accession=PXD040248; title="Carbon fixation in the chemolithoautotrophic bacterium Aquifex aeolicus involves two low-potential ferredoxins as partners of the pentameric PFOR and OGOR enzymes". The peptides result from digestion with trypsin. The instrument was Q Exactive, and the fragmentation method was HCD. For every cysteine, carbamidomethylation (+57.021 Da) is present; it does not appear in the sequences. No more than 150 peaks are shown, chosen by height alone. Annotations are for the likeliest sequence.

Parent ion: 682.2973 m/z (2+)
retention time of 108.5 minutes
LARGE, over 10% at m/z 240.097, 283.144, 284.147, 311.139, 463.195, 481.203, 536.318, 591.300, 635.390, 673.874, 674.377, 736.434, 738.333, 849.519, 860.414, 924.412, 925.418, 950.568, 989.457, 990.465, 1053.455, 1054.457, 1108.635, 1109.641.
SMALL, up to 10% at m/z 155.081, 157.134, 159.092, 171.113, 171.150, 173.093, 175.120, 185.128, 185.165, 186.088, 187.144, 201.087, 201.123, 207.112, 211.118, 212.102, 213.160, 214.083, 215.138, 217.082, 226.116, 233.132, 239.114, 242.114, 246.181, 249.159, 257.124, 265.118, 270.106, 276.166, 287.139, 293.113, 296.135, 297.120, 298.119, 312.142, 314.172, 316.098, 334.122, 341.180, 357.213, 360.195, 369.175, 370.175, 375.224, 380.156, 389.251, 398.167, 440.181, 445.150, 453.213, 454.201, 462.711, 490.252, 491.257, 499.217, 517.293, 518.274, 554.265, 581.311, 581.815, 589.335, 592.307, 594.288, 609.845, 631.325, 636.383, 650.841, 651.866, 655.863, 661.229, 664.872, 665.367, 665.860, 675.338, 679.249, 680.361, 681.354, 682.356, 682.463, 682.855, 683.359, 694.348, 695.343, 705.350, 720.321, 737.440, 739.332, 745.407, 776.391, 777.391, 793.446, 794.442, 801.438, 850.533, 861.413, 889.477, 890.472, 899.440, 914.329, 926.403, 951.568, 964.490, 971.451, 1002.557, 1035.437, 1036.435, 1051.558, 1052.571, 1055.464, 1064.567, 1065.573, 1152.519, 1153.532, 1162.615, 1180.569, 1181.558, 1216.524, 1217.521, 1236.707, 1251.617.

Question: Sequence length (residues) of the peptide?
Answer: The peptide has 10 residues.

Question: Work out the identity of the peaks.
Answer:
246.181 y2 +VK
375.224 y3 +E
490.252 y4 +D
591.300 y5 +T
738.333 y6 +M[Oxidation]
924.412 y7 +W
462.711 y7^2
1053.455 y8 +E
1216.524 y9 +Y
311.139 b2 +FY
440.181 b3 +E
357.213 y3-18
720.321 y6-18
860.414 y7-64
454.201 y7-17^2
989.457 y8-64
1035.437 y8-18
1152.519 y9-64
283.144 a2
159.092 imm. W
284.147 a2 iso1
312.142 b2 iso1
491.257 y4 iso1
592.307 y5 iso1
739.332 y6 iso1
861.413 y7-64 iso1
925.418 y7 iso1
990.465 y8-64 iso1
1036.435 y8-18 iso1
1054.457 y8 iso1
1055.464 y8 iso2
1153.532 y9-64 iso1
1217.521 y9 iso1

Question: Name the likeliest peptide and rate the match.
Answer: FYEWM[Oxidation]TDEVK
Reliability: 99%
Other candidates: none

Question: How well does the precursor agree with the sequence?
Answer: theoretical_mz=682.2974; error=-0.1 ppm.